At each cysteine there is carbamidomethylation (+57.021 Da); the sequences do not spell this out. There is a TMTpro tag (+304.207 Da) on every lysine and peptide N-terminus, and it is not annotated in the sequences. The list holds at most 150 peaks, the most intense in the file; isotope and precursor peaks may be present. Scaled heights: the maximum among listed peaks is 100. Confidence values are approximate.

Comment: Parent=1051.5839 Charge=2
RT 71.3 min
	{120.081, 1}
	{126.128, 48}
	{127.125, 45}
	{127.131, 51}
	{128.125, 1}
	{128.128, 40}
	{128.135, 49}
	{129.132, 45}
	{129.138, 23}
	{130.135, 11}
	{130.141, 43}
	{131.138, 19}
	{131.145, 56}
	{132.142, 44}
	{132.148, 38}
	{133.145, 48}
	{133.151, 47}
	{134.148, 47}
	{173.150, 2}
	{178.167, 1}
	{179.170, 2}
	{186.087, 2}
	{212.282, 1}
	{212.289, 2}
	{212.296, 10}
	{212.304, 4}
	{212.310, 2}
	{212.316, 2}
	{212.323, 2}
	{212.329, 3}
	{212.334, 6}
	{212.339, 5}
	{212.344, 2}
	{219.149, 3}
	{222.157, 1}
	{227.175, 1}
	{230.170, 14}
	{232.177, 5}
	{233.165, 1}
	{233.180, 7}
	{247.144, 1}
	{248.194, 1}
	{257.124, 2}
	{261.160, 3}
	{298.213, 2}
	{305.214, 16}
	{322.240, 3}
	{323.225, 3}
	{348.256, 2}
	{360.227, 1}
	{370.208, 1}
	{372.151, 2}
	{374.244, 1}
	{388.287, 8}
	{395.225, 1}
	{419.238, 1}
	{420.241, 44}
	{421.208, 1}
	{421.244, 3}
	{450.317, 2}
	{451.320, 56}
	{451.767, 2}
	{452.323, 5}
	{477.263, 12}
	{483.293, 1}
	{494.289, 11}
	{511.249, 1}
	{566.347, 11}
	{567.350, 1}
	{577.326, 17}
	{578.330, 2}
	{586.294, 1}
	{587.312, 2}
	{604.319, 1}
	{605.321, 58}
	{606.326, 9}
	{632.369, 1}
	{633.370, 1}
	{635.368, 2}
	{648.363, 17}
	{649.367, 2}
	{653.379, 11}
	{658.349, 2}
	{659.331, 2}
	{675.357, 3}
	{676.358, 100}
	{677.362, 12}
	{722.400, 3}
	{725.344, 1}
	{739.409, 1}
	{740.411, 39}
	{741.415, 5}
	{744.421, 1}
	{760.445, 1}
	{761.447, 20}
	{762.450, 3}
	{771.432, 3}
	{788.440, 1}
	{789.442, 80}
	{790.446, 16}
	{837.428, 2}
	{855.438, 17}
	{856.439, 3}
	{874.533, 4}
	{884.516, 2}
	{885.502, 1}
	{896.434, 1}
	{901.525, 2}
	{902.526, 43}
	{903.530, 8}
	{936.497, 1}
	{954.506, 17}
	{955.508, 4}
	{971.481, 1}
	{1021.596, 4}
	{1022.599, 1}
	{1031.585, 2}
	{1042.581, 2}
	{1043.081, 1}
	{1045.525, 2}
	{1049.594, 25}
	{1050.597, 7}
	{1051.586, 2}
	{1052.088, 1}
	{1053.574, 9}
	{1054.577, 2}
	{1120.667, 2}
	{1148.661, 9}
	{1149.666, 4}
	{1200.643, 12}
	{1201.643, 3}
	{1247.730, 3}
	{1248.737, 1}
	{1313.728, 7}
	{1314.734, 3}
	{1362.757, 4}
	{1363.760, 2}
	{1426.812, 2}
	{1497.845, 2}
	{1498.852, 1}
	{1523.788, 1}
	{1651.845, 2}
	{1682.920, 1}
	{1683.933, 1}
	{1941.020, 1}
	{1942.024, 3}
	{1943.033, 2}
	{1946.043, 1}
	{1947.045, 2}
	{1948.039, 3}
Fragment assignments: 120.081 is imm F; 126.128 is reporter ion; 127.125 is reporter ion; 127.131 is reporter ion; 128.125 is reporter ion; 128.128 is reporter ion; 128.135 is reporter ion; 129.132 is reporter ion; 129.138 is reporter ion; 130.135 is reporter ion; 130.141 is reporter ion; 131.138 is reporter ion; 131.145 is reporter ion; 132.142 is reporter ion; 132.148 is reporter ion; 133.145 is reporter ion; 133.151 is reporter ion; 134.148 is reporter ion; 186.087 is internal-GQ; 219.149 is internal-FV-CO; 227.175 is internal-II; 233.165 is internal-IF-CO; 247.144 is internal-FV; 257.124 is internal-GQA; 261.160 is internal-IF; 298.213 is internal-AII; 305.214 is whole tag; 360.227 is internal-IFV; 370.208 is internal-GQAI; 374.244 is internal-IIF; 420.241 is b1; 421.244 is b1 M+1; 451.320 is y1; 452.323 is y1 M+1; 477.263 is b2; 566.347 is y2; 567.350 is y2 M+1; 577.326 is a3; 578.330 is a3 M+1; 587.312 is b3-H2O; 605.321 is b3; 606.326 is b3 M+1; 635.368 is y3-H2O; 648.363 is y9-H2O++; 653.379 is y3; 658.349 is b4-H2O; 659.331 is b4-NH3; 676.358 is b4; 677.362 is b4 M+1; 722.400 is y4-H2O; 740.411 is y4; 741.415 is y4 M+1; 761.447 is a5; 762.450 is a5 M+1; 771.432 is b5-H2O; 789.442 is b5; 790.446 is b5 M+1; 837.428 is y5-H2O; 855.438 is y5; 856.439 is y5 M+1; 874.533 is a6; 884.516 is b6-H2O; 885.502 is b6-NH3; 902.526 is b6; 903.530 is b6 M+1; 936.497 is y6-H2O; 954.506 is y6; 955.508 is y6 M+1; 1021.596 is a7; 1022.599 is a7 M+1; 1031.585 is b7-H2O; 1042.581 is parent-H2O++; 1043.081 is parent-H2O++ M+1; 1049.594 is b7; 1050.597 is b7 M+1; 1051.586 is parent++; 1052.088 is parent++ M+1; 1053.574 is y7; 1054.577 is y7 M+1; 1120.667 is a8; 1148.661 is b8; 1149.666 is b8 M+1; 1200.643 is y8; 1201.643 is y8 M+1; 1247.730 is b9; 1248.737 is b9 M+1; 1313.728 is y9; 1314.734 is y9 M+1; 1362.757 is b10; 1363.760 is b10 M+1; 1426.812 is y10; 1497.845 is y11; 1498.852 is y11 M+1; 1651.845 is b13; 1682.920 is y13; 1683.933 is y13 M+1
Suggested sequence: DGQAIIFVVDSSDK (prob. 0.99)
Molecular formula: C81[13C]14H154N18[15N]4O30
Precursor mass error: -0.9 ppm
Share of listed intensity explained: 91%
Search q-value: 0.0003
From protein: ADP-ribosylation factor-like protein 6 (Arl6, A0ABK0LT77)
Position in protein: 115-128
Residues the ladder does not order: none

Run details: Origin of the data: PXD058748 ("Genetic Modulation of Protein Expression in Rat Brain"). Sample species: Rattus norvegicus. Conditions of this sample: material: whole brain. The digestion used trypsin. Instrument: Orbitrap Fusion, HCD.